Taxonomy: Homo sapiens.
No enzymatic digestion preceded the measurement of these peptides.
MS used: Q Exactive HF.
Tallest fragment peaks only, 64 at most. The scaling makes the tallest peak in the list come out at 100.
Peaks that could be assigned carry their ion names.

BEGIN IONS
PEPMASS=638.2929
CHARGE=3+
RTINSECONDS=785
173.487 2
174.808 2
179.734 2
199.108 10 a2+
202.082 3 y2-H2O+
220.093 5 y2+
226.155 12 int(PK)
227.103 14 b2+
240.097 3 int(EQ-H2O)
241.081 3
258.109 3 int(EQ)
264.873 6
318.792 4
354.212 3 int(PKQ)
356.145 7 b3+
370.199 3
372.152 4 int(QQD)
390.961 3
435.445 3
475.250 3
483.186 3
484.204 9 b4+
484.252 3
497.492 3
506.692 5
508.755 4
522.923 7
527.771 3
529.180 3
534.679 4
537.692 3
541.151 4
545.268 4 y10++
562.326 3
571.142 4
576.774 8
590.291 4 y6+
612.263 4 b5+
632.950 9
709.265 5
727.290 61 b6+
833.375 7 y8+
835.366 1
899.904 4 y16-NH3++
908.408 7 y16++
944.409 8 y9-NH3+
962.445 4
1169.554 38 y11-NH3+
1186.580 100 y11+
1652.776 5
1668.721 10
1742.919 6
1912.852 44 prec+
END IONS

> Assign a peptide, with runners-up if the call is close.
PEEQQDPKQENGAKNSN, 0.99

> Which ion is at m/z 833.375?
At m/z 833.375: y8+, corresponding to the last 8 residues (ENGAKNSN), charge 1+.